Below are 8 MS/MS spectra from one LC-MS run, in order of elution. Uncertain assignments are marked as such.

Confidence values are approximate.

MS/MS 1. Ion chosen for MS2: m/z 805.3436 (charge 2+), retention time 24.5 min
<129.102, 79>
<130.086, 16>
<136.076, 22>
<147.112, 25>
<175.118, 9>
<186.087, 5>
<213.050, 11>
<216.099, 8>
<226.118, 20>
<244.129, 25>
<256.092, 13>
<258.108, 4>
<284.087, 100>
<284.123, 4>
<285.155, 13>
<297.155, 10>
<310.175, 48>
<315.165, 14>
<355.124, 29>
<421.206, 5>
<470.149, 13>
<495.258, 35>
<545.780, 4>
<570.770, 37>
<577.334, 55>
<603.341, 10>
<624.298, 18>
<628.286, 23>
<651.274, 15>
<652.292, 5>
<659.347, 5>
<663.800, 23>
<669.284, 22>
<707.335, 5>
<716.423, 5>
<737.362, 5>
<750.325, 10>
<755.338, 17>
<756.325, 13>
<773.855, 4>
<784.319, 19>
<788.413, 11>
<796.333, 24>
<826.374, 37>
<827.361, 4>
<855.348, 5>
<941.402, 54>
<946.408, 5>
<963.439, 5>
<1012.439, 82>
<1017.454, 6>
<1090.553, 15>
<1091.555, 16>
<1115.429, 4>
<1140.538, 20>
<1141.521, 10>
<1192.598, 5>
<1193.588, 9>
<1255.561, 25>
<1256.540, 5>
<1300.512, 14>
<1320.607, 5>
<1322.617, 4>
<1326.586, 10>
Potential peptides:
1) DN(-17.03)AADKADAMEGQYK (0.70)
Peak assignments: 129.102 = y1-H2O; 130.086 = y1-NH3; 136.076 = immonium Y; 147.112 = y1; 186.087 = internal GQ; 213.050 = b2; 244.129 = internal DK; 256.092 = a3; 258.108 = internal AAD; 284.087 = b3; 310.175 = y2; 315.165 = internal ADK; 355.124 = b4; 421.206 = y3-NH3; 470.149 = b5; 495.258 = y4; 570.770 = y10^2; 624.298 = y5; 628.286 = y11^2; 651.274 = b7-H2O; 663.800 = y12^2; 669.284 = b7; 755.338 = y6; 796.333 = p-H2O^2; 826.374 = y7; 855.348 = b9; 941.402 = y8; 1012.439 = y9; 1115.429 = b11; 1140.538 = y10; 1255.561 = y11; 1300.512 = b13; 1326.586 = y12

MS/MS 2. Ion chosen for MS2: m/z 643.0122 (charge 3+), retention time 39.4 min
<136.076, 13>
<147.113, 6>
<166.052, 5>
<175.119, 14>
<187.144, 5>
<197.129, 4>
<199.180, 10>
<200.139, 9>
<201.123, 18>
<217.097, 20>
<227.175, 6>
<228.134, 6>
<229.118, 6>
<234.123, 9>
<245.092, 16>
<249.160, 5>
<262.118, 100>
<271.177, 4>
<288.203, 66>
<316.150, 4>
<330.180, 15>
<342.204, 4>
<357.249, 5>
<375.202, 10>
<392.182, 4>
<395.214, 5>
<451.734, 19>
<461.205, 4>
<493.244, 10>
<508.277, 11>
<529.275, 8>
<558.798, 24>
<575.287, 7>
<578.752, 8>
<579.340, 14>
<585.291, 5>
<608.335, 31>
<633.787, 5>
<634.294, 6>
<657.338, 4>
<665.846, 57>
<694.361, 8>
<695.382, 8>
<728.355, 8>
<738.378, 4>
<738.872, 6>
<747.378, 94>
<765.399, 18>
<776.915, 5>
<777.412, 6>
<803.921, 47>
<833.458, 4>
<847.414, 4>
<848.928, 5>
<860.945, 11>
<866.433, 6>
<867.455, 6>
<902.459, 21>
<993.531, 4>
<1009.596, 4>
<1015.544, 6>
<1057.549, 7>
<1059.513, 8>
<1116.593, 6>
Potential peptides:
1) LDSLITSERTVYVC(+57.02)IR selected as M+2 (0.40)
Peak assignments: 136.076 = immonium Y; 175.119 = y1; 201.123 = a2; 229.118 = b2; 271.177 = y2-NH3; 288.203 = y2; 316.150 = b3; 508.277 = b9^2; 558.798 = b10^2; 608.335 = b11^2; 1015.544 = b9; 1116.593 = b10

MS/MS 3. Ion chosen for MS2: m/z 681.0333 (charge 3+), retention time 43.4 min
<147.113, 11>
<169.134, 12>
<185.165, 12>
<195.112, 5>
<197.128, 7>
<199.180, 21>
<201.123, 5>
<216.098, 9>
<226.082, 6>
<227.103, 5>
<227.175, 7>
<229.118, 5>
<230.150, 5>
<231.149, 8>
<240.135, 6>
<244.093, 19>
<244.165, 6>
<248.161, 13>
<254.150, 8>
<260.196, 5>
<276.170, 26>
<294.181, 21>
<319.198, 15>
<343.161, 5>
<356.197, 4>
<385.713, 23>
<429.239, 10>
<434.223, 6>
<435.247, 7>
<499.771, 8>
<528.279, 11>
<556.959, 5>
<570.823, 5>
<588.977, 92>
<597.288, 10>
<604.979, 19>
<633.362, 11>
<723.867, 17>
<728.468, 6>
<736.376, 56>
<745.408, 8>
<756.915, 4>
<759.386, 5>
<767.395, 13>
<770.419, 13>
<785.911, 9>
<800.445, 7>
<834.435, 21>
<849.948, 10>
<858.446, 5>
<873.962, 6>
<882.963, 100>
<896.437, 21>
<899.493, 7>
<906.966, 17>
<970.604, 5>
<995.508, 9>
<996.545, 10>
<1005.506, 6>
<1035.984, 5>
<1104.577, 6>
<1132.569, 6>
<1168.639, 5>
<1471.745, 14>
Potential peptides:
1) FKPPVPIEHVEGIYDATK selected as M+1 (0.99)
Explained intensity: 60% | Source protein: Carboxylic ester hydrolase (PSYICH_LOCUS8688, A0A9P0CQY3) | Position in protein: 77-94
Peak assignments: 147.113 = y1; 169.134 = internal PV-CO; 195.112 = internal PP; 197.128 = internal PV; 201.123 = internal VE-CO; 229.118 = internal VE; 230.150 = y2-H2O; 248.161 = y2; 276.170 = b2; 294.181 = internal PPV; 319.198 = y3; 356.197 = b3-NH3; 434.223 = y4; 588.977 = y16^3; 597.288 = y5; 633.362 = internal PPVPIE; 736.376 = y13^2; 767.395 = y7; 785.911 = y14^2; 834.435 = y15^2; 873.962 = y16-H2O^2; 882.963 = y16^2; 896.437 = y8; 995.508 = y9; 1132.569 = y10; 1471.745 = y13

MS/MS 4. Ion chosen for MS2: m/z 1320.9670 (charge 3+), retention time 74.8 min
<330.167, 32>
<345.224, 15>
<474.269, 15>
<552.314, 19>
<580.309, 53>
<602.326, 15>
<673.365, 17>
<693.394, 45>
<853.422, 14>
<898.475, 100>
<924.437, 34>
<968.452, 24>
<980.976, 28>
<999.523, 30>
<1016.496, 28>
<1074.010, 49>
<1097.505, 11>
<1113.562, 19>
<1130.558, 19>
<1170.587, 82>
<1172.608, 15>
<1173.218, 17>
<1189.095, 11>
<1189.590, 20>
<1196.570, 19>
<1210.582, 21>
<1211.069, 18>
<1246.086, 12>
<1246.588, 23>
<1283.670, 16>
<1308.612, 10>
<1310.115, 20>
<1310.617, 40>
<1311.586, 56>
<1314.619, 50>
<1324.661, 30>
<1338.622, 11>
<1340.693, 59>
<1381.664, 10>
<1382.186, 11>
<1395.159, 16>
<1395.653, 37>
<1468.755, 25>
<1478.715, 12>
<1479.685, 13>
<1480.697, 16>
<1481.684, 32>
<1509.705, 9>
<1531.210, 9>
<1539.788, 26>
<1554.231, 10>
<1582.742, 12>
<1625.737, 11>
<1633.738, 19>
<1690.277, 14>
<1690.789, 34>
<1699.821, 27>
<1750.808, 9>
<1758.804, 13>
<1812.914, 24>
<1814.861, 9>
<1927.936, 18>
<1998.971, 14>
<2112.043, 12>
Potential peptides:
1) SEILHLC(+57.02)DEVDGLTHQLADLC(+57.02)AQGLGNTPQAQEVAR selected as M+2 (0.90)
Explained intensity: 85% | Source protein: Vinculin (PSYICH_LOCUS3225, A0A9P0G8R2) | Position in protein: 431-466
Peak assignments: 330.167 = b3; 345.224 = y3; 474.269 = y4; 552.314 = a5; 580.309 = b5; 602.326 = y5; 673.365 = y6; 693.394 = b6; 853.422 = b7; 898.475 = y8; 924.437 = b16^2; 968.452 = b8; 980.976 = b17^2; 999.523 = y9; 1016.496 = b18^2; 1074.010 = b19^2; 1097.505 = b9; 1113.562 = y10; 1130.558 = b20^2; 1170.587 = y11; 1189.095 = y22^2; 1189.590 = y22^2 iso1; 1196.570 = b10; 1210.582 = b21^2; 1246.086 = b22^2; 1246.588 = b22^2 iso1; 1283.670 = y12; 1310.115 = b23^2; 1310.617 = b23^2 iso1; 1311.586 = b11; 1314.619 = p-NH3^3; 1324.661 = y25^2; 1338.622 = b24^2; 1340.693 = y13; 1382.186 = y26^2; 1395.159 = b25^2; 1395.653 = b25^2 iso1; 1468.755 = y14; 1480.697 = b27^2; 1481.684 = b13; 1531.210 = b28^2; 1539.788 = y15; 1582.742 = b14; 1699.821 = y16; 1812.914 = y17; 1927.936 = y18; 1998.971 = y19; 2112.043 = y20

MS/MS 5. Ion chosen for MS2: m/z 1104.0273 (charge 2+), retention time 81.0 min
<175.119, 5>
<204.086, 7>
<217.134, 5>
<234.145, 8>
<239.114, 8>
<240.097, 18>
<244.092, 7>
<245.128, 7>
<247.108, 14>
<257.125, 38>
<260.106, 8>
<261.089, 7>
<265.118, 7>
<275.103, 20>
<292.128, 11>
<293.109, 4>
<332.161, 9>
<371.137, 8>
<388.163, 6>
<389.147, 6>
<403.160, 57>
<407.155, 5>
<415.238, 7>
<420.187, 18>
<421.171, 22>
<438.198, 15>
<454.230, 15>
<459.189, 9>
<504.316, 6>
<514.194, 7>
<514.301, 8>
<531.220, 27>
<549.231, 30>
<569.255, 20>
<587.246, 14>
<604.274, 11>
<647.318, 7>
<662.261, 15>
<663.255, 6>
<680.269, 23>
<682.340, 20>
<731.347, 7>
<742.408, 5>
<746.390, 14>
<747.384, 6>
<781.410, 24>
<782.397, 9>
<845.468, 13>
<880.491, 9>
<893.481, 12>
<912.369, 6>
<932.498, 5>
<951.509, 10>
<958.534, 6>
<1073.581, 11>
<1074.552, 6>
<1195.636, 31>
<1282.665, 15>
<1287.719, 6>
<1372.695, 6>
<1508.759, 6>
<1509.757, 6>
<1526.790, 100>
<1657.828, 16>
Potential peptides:
1) EYQQMPFSPFAVVIDGYSK selected as M+1 (0.99)
Explained intensity: 67% | Source protein: Carboxylic ester hydrolase (PSYICH_LOCUS1769, A0A9P0CE28) | Position in protein: 283-301
Peak assignments: 217.134 = internal PF-CO; 234.145 = y2; 245.128 = internal PF; 257.125 = internal QQ; 260.106 = internal QM; 265.118 = a2; 275.103 = b2-H2O; 292.128 = internal YQ; 293.109 = b2; 332.161 = internal PFS; 388.163 = internal QQM; 403.160 = b3-H2O; 420.187 = internal YQQ; 421.171 = b3; 454.230 = y4; 514.301 = internal PFAVV; 531.220 = b4-H2O; 549.231 = b4; 569.255 = y5; 647.318 = internal PFSPFA; 662.261 = b5-H2O; 680.269 = b5; 682.340 = y6; 781.410 = y7; 951.509 = y9; 1195.636 = y11; 1282.665 = y12; 1509.757 = y14-NH3; 1526.790 = y14; 1657.828 = y15

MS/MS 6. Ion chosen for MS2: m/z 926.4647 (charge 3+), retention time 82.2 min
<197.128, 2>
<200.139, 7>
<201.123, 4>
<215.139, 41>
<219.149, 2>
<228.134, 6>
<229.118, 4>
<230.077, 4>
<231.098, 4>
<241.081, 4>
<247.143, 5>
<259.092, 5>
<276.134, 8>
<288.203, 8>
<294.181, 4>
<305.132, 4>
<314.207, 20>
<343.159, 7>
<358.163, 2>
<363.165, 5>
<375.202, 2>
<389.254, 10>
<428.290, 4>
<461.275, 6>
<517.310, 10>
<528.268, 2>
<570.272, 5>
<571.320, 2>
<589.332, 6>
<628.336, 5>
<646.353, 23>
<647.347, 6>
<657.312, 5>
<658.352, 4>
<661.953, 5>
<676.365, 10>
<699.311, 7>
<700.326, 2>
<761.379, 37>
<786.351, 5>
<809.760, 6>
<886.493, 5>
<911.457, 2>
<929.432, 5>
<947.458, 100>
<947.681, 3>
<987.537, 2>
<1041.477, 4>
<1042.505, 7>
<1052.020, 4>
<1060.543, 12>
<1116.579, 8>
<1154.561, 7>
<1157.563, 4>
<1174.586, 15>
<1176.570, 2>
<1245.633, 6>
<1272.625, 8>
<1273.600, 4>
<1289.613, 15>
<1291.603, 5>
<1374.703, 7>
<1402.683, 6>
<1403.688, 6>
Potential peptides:
1) TLVFQSPLTEEELDNIWDEQTLR selected as M+1 (0.99)
Explained intensity: 80% | Source protein: Smoothelin domain-containing protein (PSYICH_LOCUS10313, A0A9P0CW00) | Position in protein: 3557-3579
Peak assignments: 197.128 = b2-H2O; 200.139 = internal NI-CO; 201.123 = internal LD-CO; 215.139 = b2; 219.149 = internal VF-CO; 228.134 = internal NI; 229.118 = internal LD; 230.077 = internal DN; 231.098 = internal TE; 241.081 = internal EE-H2O; 247.143 = internal VF; 259.092 = internal EE; 276.134 = internal FQ; 288.203 = y2; 314.207 = b3; 343.159 = internal LDN; 358.163 = internal ELD; 363.165 = internal FQS; 375.202 = internal VFQ; 389.254 = y3; 461.275 = b4; 517.310 = y4; 571.320 = b5-H2O; 589.332 = b5; 628.336 = y5-H2O; 646.353 = y5; 658.352 = b6-H2O; 676.365 = b6; 761.379 = y6; 886.493 = b8; 947.458 = y7; 1042.505 = y17-NH3^2; 1060.543 = y8; 1157.563 = y9-NH3; 1174.586 = y9; 1245.633 = b11; 1272.625 = y21-H2O^2; 1289.613 = y10; 1402.683 = y11; 1403.688 = y11 iso1

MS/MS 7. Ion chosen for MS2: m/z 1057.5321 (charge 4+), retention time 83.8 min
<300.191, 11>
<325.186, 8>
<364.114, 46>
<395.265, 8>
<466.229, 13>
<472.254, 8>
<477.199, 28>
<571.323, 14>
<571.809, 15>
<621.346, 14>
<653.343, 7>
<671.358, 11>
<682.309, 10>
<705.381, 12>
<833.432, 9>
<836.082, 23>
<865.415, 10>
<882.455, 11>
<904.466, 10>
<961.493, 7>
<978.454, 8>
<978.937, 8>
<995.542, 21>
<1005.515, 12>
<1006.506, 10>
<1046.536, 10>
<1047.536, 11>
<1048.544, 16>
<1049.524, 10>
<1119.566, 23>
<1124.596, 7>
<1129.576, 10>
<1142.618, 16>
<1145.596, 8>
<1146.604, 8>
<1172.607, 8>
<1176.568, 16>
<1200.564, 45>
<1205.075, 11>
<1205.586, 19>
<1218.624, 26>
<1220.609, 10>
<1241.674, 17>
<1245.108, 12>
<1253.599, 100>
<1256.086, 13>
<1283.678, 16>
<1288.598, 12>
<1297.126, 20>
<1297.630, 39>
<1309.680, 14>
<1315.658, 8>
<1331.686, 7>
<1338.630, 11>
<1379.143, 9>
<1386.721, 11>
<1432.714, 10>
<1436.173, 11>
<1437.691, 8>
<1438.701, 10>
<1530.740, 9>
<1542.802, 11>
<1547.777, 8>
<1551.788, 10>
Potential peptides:
1) VLSIEEPNIFVIN(+0.98)YSPGPVDTDMFNTIVNTAQSDEVKK selected as M+2 (0.50)
2) VLSIEEPNIFVINYSPGPVDTDMFNTIVNTAQSDEVKK selected as M+3 (0.40)
Source protein: Sepiapterin reductase (PSYICH_LOCUS8808, A0A9P0D1P7) | Position in protein: 185-222
Peak assignments for the leading candidate: 300.191 = b3; 325.186 = internal PNI; 395.265 = b4-H2O; 466.229 = internal PGPVD; 472.254 = internal PNIF; 571.323 = internal PNIFV; 653.343 = b6-H2O; 671.358 = b6; 705.381 = y6; 833.432 = y7; 836.082 = y23^3; 865.415 = b8-NH3; 882.455 = b8; 904.466 = y8; 995.542 = b9; 1005.515 = y9; 1119.566 = y10; 1124.596 = b10-H2O; 1142.618 = b10; 1176.568 = y21^2; 1205.075 = y22^2; 1205.586 = y22^2 iso1; 1218.624 = y11; 1241.674 = b11; 1245.108 = y23-NH3^2; 1253.599 = y23^2; 1288.598 = y24-NH3^2; 1297.126 = y24^2; 1297.630 = y24^2 iso1; 1436.173 = y26^2

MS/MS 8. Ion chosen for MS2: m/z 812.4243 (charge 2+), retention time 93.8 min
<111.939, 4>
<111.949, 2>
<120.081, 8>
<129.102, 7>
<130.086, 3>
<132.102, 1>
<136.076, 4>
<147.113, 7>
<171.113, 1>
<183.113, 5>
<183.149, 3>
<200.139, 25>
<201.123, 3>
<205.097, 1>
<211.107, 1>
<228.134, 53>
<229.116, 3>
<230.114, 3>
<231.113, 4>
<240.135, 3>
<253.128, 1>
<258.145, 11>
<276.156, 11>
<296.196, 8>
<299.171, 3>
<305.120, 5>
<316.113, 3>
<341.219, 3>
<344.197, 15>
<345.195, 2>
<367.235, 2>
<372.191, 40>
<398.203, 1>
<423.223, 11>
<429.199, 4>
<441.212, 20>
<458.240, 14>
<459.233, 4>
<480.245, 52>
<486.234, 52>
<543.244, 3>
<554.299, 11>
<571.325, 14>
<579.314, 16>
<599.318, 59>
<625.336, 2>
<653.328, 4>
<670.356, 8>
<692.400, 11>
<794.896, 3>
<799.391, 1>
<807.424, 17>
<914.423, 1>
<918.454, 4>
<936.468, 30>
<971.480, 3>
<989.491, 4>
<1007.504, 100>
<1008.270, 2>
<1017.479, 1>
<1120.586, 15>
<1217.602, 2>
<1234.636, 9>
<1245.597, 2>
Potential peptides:
1) QFINIAEDLVGFEK selected as M+1 (0.80)
2) Q(+0.98)FINIAEDLVGFEK (0.20)
Source protein: Pesticidal crystal protein domain-containing protein (PSYICH_LOCUS13153, A0A9P0D2R2) | Position in protein: 212-225
Peak assignments for the leading candidate: 120.081 = immonium F; 129.102 = y1-H2O; 130.086 = y1-NH3; 147.113 = y1; 200.139 = internal IN-CO; 201.123 = internal DL-CO; 205.097 = internal GF; 228.134 = internal IN; 229.116 = internal DL; 258.145 = y2-H2O; 276.156 = y2; 299.171 = internal NIA; 316.113 = internal AED; 341.219 = internal INI; 372.191 = b3-NH3; 423.223 = y3; 429.199 = internal IAED; 480.245 = y4; 486.234 = b4-NH3; 579.314 = y5; 599.318 = b5-NH3; 670.356 = b6-NH3; 692.400 = y6; 799.391 = b7-NH3; 807.424 = y7; 914.423 = b8-NH3; 918.454 = y8-H2O; 936.468 = y8; 989.491 = y9-H2O; 1007.504 = y9; 1120.586 = y10; 1217.602 = y11-NH3; 1234.636 = y11

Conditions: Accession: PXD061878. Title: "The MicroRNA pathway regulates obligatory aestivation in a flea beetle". Species of origin: Psylliodes chrysocephalus. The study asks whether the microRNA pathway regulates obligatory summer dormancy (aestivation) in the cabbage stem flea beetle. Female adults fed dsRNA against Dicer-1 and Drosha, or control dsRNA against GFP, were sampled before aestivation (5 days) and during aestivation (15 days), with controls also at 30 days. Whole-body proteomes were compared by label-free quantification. Sample conditions: material: whole body, adult females (pool of 4). Digestion protease: trypsin. Precursors were fragmented using HCD; instrument: Q Exactive.